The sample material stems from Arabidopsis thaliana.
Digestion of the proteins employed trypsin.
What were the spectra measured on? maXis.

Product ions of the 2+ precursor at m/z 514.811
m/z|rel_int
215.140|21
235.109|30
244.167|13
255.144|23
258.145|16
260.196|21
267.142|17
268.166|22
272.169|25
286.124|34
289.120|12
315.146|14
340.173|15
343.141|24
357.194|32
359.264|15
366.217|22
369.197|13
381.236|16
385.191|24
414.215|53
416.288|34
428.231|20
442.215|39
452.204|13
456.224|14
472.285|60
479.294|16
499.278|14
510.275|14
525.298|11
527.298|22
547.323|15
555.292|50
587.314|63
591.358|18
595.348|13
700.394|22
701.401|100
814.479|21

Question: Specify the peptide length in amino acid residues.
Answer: 10 amino acid residues.

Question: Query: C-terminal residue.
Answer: K (lysine).

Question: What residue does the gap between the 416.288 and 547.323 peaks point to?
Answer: A residue mass of 131.040, that of methionine (M), matches the observed gap of 131.035.

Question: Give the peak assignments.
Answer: 701.40 y7, 286.12 internal GPM, 416.29 y4, 385.19 internal PMGV, 343.14 internal GPMG, 268.17 internal IGP, 814.48 y8, 215.14 b2, 260.20 y2, 359.26 y3, 547.32 y5

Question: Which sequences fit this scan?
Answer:
#1 TLIGPMGVLK (confidence 0.99)

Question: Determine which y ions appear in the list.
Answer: y2, y3, y4, y5, y7 and y8.

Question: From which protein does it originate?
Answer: Polyribonucleotide nucleotidyltransferase 2, mitochondrial (PNP2, Q9S7G6), residues 623 to 632; it is shared, with other genes numbering 1.

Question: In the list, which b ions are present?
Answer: b2.

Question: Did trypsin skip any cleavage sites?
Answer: No.